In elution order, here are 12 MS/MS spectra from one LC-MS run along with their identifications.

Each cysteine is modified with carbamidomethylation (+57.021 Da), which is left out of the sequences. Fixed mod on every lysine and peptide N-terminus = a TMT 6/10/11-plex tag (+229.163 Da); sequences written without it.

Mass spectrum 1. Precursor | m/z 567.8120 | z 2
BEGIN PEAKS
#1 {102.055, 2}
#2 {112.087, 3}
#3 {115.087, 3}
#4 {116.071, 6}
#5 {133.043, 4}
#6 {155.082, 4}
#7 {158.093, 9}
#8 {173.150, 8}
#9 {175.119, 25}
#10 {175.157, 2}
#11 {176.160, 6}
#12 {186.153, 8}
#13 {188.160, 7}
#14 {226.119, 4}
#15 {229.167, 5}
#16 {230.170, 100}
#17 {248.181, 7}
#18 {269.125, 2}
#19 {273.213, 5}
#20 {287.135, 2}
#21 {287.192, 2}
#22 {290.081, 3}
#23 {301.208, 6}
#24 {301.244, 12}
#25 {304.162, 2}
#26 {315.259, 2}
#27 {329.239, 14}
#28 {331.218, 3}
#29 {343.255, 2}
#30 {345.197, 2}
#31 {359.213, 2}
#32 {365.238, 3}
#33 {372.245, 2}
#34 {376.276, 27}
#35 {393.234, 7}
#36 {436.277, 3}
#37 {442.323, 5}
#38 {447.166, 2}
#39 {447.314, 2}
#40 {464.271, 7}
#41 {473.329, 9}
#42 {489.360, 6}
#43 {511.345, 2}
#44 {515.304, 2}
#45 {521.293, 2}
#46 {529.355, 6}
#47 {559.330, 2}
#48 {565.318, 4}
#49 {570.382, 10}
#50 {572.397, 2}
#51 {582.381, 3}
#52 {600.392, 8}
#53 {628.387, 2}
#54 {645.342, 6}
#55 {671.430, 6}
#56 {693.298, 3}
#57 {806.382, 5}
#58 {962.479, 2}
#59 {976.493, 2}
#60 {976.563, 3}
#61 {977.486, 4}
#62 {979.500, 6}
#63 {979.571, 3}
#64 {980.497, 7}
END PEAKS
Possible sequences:
1. VLSAACER: 99%
Order not shown by the fragments: none
Annotated peaks:
y1 +R: 175.119
y2 +E: 304.162
y6: 693.298
y7 +L: 806.382
b1 +V: 329.239
b2 +L: 442.323
b3 +S: 529.355
b4 +A: 600.392
b5 +A: 671.430
y1-NH3: 158.093
y2-NH3: 287.135
y3-NH3: 447.166
b3-H2O: 511.345
b4-H2O: 582.381
a1: 301.244
a4: 572.397
Imm-E: 102.055
Imm-R-NH3: 112.087
Imm-C(cam): 133.043
tag ion: 230.170

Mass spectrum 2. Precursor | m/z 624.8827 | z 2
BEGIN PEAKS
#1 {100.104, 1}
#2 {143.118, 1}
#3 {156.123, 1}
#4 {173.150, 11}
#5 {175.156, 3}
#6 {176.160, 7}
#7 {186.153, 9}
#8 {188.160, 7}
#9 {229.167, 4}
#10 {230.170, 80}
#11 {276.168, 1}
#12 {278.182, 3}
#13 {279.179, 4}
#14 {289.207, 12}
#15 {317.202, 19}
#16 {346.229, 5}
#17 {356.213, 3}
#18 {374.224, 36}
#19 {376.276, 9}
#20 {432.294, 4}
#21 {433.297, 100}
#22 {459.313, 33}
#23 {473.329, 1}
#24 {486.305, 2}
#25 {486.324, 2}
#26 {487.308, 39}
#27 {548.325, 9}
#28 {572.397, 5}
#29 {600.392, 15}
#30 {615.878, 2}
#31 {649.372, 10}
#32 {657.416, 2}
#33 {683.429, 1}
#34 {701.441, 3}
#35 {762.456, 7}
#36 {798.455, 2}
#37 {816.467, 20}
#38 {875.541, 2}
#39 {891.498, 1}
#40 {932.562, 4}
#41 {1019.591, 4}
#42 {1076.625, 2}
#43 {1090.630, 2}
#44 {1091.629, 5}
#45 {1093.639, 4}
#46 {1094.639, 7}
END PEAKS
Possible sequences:
1. SGILTDGK: 99%
Protein match: ATP synthase subunit b, chloroplastic (atpF, Q4G399); Location: 109-116; Order not shown by the fragments: none
Annotated peaks:
y1 +K: 376.276
y2 +G: 433.297
y3 +D: 548.325
y4 +T: 649.372
y5 +L: 762.456
y6 +I: 875.541
y7 +G: 932.562
b1 +S: 317.202
b2 +G: 374.224
b3 +I: 487.308
b4 +L: 600.392
b5 +T: 701.441
b6 +D: 816.467
b2-H2O: 356.213
b5-H2O: 683.429
b6-H2O: 798.455
a1: 289.207
a2: 346.229
a3: 459.313
a4: 572.397
prec-H2O^2: 615.878
tag ion: 230.170

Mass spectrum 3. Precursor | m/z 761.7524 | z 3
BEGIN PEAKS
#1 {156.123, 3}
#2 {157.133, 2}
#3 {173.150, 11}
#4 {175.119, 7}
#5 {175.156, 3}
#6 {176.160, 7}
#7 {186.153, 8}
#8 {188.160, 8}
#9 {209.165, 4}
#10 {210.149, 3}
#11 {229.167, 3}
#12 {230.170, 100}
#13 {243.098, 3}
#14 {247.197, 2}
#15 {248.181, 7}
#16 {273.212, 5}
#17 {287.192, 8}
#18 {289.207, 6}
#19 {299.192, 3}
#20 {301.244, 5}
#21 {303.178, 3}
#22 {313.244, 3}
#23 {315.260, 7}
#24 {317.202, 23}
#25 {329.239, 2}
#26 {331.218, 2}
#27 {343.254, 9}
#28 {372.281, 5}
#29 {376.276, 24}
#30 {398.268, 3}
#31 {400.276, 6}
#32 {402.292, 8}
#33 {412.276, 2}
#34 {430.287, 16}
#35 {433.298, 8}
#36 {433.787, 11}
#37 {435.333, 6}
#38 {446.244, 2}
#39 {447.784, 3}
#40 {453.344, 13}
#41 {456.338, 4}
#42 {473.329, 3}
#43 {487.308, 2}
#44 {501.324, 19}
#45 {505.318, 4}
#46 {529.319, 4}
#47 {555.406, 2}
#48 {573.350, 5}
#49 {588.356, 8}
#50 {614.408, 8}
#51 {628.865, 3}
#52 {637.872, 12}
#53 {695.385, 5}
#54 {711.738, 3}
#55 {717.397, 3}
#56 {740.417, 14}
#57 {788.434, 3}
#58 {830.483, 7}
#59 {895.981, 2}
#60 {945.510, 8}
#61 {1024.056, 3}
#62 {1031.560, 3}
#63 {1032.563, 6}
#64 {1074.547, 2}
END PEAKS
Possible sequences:
1. SIALTDDEKAEM[+15.9949]EK: 99%
Order not shown by the fragments: T5-D6, K9-M12
Annotated peaks:
y1 +K: 376.276
y2 +E: 505.318
b1 +S: 317.202
b2 +I: 430.287
b3 +A: 501.324
b4 +L: 614.408
b6 +TD: 830.483
b7 +D: 945.510
b8 +E: 1074.547
y2-H2O: 487.308
y3-CH4SO: 588.356
y4-CH4SO: 717.397
y5-CH4SO: 788.434
b2-H2O: 412.276
a1: 289.207
a2: 402.292
a3: 473.329
prec-CH4SO^3: 740.417
tag ion: 230.170

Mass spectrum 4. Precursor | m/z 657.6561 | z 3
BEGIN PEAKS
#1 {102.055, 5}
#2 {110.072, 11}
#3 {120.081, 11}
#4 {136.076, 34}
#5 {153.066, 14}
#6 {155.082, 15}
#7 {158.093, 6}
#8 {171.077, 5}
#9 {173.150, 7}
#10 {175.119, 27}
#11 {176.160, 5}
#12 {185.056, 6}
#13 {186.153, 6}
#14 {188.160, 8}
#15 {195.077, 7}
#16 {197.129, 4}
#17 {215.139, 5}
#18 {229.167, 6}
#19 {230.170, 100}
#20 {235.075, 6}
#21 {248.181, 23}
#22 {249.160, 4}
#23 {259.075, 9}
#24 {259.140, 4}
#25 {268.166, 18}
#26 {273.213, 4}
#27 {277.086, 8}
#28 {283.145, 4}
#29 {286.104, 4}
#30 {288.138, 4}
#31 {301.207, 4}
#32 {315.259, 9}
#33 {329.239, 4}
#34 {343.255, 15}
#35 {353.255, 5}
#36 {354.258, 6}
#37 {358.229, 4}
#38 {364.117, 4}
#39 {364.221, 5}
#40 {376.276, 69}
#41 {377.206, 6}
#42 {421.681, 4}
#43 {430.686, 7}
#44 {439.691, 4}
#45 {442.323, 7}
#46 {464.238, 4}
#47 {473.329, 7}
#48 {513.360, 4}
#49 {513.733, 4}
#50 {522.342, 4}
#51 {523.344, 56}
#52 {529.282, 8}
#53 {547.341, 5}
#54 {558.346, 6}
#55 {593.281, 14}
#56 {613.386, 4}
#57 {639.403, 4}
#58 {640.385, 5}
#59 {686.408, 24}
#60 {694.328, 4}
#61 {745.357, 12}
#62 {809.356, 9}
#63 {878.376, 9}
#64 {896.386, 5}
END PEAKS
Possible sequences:
1. M[+15.9949]SETDSM[+15.9949]ELYFK: 99%
Protein match: Proteasome subunit beta (EMIHUDRAFT_364946, R1ESH9); Location: 239-250; Order not shown by the fragments: M7-L9
Annotated peaks:
y1 +K: 376.276
y2 +F: 523.344
y3 +Y: 686.408
b1 +M[+15.9949]: 377.206
b2 +S: 464.238
b3 +E: 593.281
b4 +T: 694.328
b5 +D: 809.356
b6 +S: 896.386
y6-H2O^2: 529.282
y10-H2O^2: 745.357
b6-H2O: 878.376
internal SM[+15.9949]E: 364.117
Imm-E: 102.055
Imm-F: 120.081
Imm-Y: 136.076
tag ion: 230.170

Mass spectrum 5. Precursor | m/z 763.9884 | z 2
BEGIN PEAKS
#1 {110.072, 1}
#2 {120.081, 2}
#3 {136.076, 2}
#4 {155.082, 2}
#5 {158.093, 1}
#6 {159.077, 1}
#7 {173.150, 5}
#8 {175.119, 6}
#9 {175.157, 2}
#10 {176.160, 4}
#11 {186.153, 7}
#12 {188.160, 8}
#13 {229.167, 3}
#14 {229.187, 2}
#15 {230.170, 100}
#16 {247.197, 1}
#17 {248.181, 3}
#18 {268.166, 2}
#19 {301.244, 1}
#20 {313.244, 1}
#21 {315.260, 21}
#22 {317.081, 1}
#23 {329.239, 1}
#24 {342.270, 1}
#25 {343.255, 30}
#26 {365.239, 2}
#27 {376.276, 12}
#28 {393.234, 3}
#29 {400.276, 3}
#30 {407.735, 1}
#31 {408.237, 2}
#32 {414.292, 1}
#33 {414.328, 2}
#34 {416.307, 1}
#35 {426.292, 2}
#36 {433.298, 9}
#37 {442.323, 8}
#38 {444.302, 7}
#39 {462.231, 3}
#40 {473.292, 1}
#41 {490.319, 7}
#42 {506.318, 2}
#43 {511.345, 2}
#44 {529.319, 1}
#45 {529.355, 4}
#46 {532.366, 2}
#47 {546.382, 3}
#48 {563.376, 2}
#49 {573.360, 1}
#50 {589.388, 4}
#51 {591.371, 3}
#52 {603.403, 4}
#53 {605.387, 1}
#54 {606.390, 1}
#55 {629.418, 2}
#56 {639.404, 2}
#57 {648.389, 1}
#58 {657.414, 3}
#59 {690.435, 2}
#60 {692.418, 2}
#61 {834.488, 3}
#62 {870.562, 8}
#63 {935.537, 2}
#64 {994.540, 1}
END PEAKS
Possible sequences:
1. IVSQPGIINK: 99%
Order not shown by the fragments: P5-I7
Annotated peaks:
y1 +K: 376.276
y2 +N: 490.319
y3 +I: 603.403
y6 +PGI: 870.562
b1 +I: 343.255
b2 +V: 442.323
b3 +S: 529.355
b4 +Q: 657.414
y2-NH3: 473.292
b3-H2O: 511.345
b4-H2O: 639.404
a1: 315.260
a2: 414.328
a4: 629.418
internal PGI: 268.166
tag ion: 230.170

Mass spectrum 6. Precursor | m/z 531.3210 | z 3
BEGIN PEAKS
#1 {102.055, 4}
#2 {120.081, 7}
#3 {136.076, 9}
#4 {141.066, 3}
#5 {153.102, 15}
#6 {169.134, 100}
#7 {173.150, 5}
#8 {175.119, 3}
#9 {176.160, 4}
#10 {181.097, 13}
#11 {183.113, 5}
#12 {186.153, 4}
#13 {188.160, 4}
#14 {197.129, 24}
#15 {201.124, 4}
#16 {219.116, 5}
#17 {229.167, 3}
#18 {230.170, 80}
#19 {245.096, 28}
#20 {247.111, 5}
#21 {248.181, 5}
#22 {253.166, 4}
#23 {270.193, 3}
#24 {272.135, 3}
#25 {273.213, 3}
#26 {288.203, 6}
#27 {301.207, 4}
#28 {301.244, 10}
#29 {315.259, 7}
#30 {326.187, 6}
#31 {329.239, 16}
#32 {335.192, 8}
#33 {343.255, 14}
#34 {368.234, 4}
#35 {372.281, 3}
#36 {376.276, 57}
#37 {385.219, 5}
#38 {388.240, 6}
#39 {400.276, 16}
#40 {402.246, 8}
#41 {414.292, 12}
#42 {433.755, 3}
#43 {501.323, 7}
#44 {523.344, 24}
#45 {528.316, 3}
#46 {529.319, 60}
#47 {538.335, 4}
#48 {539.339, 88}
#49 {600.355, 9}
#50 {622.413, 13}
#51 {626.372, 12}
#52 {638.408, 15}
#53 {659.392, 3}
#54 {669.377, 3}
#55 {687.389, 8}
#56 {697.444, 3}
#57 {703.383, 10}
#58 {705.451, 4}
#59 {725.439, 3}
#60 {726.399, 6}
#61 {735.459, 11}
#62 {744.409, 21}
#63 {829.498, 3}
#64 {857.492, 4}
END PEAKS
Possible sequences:
1. LADASGLPVYK: 99%
Order not shown by the fragments: none
Annotated peaks:
y1 +K: 376.276
y2 +Y: 539.339
y3 +V: 638.408
y4 +P: 735.459
y4^2: 368.234
b1 +L: 343.255
b2 +A: 414.292
b3 +D: 529.319
b4 +A: 600.355
b5 +S: 687.389
b6 +G: 744.409
b7 +L: 857.492
b5-H2O: 669.377
b6-H2O: 726.399
a1: 315.259
a3: 501.323
a5: 659.392
a7: 829.498
Imm-Y: 136.076
tag ion: 230.170

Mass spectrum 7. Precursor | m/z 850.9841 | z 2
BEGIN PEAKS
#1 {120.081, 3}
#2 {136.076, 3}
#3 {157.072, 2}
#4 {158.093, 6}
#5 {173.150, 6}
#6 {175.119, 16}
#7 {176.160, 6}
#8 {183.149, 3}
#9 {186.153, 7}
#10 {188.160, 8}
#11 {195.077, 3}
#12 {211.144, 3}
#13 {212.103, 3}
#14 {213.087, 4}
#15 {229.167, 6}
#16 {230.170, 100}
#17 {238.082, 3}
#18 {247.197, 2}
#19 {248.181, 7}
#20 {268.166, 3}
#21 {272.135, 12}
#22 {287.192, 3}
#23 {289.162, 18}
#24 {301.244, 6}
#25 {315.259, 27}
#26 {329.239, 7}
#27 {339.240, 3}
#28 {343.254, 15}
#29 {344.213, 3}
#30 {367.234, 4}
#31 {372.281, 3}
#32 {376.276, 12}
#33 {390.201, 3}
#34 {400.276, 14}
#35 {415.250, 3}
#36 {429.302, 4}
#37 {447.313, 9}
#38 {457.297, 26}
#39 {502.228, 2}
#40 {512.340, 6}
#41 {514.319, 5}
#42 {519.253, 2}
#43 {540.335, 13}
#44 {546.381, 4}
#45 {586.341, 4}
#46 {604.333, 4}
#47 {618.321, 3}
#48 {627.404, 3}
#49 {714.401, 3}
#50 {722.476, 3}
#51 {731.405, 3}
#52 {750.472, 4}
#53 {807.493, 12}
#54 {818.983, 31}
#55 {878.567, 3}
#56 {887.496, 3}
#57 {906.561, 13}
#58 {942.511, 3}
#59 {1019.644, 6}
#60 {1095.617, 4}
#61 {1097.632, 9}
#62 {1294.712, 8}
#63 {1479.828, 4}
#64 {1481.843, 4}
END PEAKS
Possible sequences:
1. IGGM[+15.9949]PLGVIVTENR: 99%
Order not shown by the fragments: P5-L6, G7-V8, T11-E12
Annotated peaks:
y1 +R: 175.119
y2 +N: 289.162
y4 +TE: 519.253
y5 +V: 618.321
y6 +I: 731.405
y8 +GV: 887.496
y10 +PL: 1097.632
b1 +I: 343.254
b2 +G: 400.276
b3 +G: 457.297
b4 +M[+15.9949]: 604.333
y1-NH3: 158.093
y2-NH3: 272.135
y4-NH3: 502.228
y13-CH4SO: 1294.712
b4-CH4SO: 540.335
b6-CH4SO: 750.472
b7-CH4SO: 807.493
b8-CH4SO: 906.561
b9-CH4SO: 1019.644
a1: 315.259
a2: 372.281
a3: 429.302
prec-CH4SO^2: 818.983
internal PLG: 268.166
internal PLGV: 367.234
tag ion: 230.170

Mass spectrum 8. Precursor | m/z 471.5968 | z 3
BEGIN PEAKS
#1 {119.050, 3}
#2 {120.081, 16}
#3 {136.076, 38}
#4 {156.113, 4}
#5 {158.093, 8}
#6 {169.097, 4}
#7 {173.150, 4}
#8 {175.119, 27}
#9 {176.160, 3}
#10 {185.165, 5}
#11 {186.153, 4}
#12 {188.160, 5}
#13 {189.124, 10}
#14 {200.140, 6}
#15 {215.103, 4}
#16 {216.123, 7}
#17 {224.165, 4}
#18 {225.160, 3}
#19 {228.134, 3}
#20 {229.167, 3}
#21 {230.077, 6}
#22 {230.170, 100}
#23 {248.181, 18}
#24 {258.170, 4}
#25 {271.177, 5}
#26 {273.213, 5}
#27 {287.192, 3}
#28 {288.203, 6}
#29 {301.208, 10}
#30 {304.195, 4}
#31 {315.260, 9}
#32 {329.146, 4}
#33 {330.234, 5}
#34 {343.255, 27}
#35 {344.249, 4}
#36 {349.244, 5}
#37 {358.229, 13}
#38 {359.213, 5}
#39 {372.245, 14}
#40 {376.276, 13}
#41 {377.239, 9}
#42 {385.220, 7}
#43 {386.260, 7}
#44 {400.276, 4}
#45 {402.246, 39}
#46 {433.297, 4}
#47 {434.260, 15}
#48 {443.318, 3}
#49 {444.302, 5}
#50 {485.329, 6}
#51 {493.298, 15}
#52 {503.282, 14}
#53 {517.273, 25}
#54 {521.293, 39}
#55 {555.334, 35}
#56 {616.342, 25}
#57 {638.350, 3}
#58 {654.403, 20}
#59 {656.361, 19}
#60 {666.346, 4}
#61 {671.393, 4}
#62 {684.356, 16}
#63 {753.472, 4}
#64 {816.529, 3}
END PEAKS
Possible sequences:
1. FGSYIVDNLR: 99%
Order not shown by the fragments: none
Annotated peaks:
y1 +R: 175.119
y2 +L: 288.203
y3 +N: 402.246
y4 +D: 517.273
y5 +V: 616.342
b1 +F: 377.239
b2 +G: 434.260
b3 +S: 521.293
b4 +Y: 684.356
y1-NH3: 158.093
y2-NH3: 271.177
y3-NH3: 385.220
b3-H2O: 503.282
b4-H2O: 666.346
a1: 349.244
a3: 493.298
a4: 656.361
internal NL-CO: 200.140
internal VD: 215.103
internal NL: 228.134
internal DN: 230.077
internal VDN: 329.146
Imm-F: 120.081
Imm-Y: 136.076
tag ion: 230.170

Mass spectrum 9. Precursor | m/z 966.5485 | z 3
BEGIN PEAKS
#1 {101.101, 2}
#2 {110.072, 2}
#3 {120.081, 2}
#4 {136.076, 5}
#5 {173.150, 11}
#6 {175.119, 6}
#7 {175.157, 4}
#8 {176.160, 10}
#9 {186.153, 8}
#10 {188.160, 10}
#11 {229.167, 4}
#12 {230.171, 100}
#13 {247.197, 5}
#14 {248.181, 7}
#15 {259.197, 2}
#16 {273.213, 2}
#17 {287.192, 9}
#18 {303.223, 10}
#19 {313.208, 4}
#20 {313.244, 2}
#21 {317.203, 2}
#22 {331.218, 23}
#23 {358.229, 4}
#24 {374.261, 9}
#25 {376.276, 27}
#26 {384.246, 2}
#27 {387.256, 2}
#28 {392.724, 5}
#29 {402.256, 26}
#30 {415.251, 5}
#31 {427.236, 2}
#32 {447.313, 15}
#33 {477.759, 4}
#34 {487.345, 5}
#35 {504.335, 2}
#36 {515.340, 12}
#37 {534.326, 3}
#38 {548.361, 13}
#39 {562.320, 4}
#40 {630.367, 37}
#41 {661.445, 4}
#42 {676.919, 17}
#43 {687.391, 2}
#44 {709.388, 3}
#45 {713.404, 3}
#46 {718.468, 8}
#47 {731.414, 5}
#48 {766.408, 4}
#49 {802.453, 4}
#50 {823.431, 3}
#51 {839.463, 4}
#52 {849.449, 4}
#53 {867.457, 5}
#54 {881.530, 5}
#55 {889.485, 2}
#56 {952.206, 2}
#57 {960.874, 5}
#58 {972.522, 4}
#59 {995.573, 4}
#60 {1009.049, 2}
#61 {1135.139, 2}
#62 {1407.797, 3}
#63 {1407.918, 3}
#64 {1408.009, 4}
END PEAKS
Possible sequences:
1. TALDTASTAAANLDKNYGITAK: 99%
Order not shown by the fragments: T8-D14
Annotated peaks:
y1 +K: 376.276
y2 +A: 447.313
y3 +T: 548.361
y4 +I: 661.445
y5 +G: 718.468
y6 +Y: 881.530
y7 +N: 995.573
y8^2 +K: 676.919
b1 +T: 331.218
b2 +A: 402.256
b3 +L: 515.340
b4 +D: 630.367
b5 +T: 731.414
b6 +A: 802.453
b7 +S: 889.485
b16^2: 1009.049
b2-H2O: 384.246
b5-H2O: 713.404
b8-H2O: 972.522
a1: 303.223
a2: 374.261
a3: 487.345
prec-NH3^3: 960.874
Imm-Y: 136.076
tag ion: 230.171

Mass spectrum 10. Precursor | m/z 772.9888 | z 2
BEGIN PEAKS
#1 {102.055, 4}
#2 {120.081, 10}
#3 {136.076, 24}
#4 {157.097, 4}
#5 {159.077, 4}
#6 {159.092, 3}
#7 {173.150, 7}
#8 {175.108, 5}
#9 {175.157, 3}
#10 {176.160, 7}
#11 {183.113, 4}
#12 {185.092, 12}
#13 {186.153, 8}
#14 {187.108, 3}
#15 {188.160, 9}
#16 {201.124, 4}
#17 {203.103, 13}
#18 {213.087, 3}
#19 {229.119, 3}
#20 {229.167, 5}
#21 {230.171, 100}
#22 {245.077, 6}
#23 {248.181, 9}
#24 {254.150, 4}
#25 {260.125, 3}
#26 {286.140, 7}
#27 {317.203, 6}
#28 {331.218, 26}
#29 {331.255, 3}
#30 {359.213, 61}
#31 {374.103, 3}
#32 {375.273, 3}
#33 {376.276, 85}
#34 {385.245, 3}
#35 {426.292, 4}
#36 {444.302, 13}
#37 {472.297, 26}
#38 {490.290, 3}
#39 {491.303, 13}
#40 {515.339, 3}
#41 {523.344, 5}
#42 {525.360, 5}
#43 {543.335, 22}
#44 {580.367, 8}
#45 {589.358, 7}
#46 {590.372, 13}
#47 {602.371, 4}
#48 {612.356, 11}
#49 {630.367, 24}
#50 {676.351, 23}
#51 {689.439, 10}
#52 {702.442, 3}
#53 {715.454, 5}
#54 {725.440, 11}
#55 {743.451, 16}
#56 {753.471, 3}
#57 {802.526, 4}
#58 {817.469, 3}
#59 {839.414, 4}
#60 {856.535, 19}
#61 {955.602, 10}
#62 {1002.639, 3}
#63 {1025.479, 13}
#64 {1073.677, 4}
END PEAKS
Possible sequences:
1. EIASLLVVDK: 99%
Order not shown by the fragments: none
Annotated peaks:
y1 +K: 376.276
y2 +D: 491.303
y3 +V: 590.372
y4 +V: 689.439
y5 +L: 802.526
y7 +SL: 1002.639
y8 +A: 1073.677
b1 +E: 359.213
b2 +I: 472.297
b3 +A: 543.335
b4 +S: 630.367
b5 +L: 743.451
b6 +L: 856.535
b7 +V: 955.602
b4-H2O: 612.356
b5-H2O: 725.440
a1: 331.218
a2: 444.302
a3: 515.339
a4: 602.371
a5: 715.454
internal AS: 159.077
internal SL-H2O: 183.113
internal SL: 201.124
internal IASL: 385.245
Imm-E: 102.055
tag ion: 230.171

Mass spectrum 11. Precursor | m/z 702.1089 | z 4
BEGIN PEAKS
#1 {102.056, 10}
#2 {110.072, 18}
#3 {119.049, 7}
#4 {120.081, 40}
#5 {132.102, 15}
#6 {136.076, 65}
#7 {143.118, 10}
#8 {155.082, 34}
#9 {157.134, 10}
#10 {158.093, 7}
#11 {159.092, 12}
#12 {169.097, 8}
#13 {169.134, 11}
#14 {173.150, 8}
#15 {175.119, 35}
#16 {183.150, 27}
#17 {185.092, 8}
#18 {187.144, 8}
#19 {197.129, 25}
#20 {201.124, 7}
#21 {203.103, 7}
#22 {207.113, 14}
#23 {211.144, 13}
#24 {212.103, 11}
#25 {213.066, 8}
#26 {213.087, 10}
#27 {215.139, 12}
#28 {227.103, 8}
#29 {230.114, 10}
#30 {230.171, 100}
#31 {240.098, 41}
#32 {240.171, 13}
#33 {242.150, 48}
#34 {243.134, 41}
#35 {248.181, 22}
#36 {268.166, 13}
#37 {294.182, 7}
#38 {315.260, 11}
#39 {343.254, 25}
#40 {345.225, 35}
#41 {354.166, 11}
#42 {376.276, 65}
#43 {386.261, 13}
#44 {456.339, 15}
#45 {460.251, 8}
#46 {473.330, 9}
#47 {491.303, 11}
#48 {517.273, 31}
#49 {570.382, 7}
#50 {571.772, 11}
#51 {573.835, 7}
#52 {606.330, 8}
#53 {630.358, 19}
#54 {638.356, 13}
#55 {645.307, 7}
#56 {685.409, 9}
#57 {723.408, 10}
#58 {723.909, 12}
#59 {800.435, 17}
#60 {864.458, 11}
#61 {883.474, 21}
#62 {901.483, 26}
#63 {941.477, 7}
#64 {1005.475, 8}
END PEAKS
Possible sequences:
1. GM[+15.9949]VEIDDHFATNVPGIYAIGDAVR: 90%
Protein match: Dihydrolipoyl dehydrogenase (DLD1, R1FEK3); Location: 319-342; Order not shown by the fragments: G1-D7, A10-I16, Y17-A18, A22-V23
Annotated peaks:
y1 +R: 175.119
y3 +AV: 345.225
y4 +D: 460.251
y5 +G: 517.273
y6 +I: 630.358
y8 +YA: 864.458
b7: 1005.475
b8^2 +H: 571.772
b9^2 +F: 645.307
y1-NH3: 158.093
b7-CH4SO: 941.477
internal AIG: 242.150
internal PGI: 268.166
Imm-E: 102.056
Imm-H: 110.072
Imm-F: 120.081
Imm-Y: 136.076
tag ion: 230.171

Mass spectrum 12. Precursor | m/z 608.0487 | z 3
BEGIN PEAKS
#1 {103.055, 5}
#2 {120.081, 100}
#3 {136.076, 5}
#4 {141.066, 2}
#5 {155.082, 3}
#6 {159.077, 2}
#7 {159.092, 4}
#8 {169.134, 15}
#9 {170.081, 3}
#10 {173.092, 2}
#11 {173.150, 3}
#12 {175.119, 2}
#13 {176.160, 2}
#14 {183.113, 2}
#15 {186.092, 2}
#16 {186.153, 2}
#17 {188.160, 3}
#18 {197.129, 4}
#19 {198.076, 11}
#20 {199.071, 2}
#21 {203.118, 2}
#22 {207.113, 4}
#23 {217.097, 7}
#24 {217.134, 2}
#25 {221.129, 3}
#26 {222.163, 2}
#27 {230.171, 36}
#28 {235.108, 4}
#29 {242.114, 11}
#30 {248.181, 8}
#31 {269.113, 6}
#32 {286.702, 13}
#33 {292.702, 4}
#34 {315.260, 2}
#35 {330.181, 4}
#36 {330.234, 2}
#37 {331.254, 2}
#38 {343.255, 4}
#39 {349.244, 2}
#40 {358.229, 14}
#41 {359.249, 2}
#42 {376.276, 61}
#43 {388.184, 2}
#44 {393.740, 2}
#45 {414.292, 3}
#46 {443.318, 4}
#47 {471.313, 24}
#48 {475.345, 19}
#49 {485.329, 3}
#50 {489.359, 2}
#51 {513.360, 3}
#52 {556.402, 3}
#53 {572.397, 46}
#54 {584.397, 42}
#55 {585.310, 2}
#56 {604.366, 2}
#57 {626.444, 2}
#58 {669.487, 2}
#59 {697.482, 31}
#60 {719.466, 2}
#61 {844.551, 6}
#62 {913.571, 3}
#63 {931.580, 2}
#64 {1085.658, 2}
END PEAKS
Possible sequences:
1. QILLFSATFPVK: 99%
Order not shown by the fragments: A7-T8
Annotated peaks:
y1 +K: 376.276
y2 +V: 475.345
y3 +P: 572.397
y3^2: 286.702
y4 +F: 719.466
b1 +Q: 358.229
b2 +I: 471.313
b3 +L: 584.397
b4 +L: 697.482
b5 +F: 844.551
b6 +S: 931.580
y1-NH3: 359.249
b6-H2O: 913.571
b8-H2O: 1085.658
a1: 330.234
a2: 443.318
a3: 556.402
a4: 669.487
internal SA-H2O: 141.066
internal AT-H2O: 155.082
internal SA: 159.077
internal PV-CO: 169.134
internal AT: 173.092
internal PV: 197.129
internal FS-CO: 207.113
internal FS-H2O: 217.097
internal FS: 235.108
Imm-F: 120.081
tag ion: 230.171

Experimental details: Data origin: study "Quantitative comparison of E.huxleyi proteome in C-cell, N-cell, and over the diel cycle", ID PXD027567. Sample source (organism): Emiliania huxleyi. Quantitative TMT proteomics of whole-cell Emiliania huxleyi proteome over a 24 hour light/dark cycle, and comparing calcifying C-cells with non-calcifying N-cells. The design samples time points across the diel cycle. Protease: trypsin. Peptides were fragmented with HCD and the spectra were recorded on Q Exactive HF.